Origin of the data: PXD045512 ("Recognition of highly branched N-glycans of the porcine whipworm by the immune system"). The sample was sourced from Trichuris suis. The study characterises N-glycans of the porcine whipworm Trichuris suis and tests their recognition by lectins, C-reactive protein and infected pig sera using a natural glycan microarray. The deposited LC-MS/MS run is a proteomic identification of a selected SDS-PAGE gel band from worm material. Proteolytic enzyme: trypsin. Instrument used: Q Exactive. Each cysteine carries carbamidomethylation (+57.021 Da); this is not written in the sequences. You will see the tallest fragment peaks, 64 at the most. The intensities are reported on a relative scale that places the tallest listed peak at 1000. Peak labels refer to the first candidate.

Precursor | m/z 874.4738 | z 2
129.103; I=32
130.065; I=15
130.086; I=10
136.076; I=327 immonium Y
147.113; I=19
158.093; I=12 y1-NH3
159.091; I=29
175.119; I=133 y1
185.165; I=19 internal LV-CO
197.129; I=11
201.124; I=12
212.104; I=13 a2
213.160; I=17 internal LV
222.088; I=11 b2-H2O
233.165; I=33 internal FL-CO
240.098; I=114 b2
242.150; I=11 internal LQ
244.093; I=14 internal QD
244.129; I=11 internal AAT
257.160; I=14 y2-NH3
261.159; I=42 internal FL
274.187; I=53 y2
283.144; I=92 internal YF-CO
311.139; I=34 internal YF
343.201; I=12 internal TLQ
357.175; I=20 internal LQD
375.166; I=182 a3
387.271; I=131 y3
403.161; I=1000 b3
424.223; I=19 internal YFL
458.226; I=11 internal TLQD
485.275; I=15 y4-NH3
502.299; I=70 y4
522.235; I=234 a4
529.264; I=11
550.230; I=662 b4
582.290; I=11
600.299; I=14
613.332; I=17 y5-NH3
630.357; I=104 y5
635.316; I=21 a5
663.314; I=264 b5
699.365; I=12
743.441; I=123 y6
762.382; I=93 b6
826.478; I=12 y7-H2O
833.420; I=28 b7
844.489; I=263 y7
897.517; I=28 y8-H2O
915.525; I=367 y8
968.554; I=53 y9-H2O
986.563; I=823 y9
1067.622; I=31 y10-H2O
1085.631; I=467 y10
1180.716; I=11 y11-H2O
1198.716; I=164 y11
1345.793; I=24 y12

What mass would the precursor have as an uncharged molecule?
1746.933 Da, found by subtracting 1.00728 from the m/z and multiplying the difference by 2.

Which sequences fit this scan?
(pyro)-QQYFLVAATLQDIVR - 99%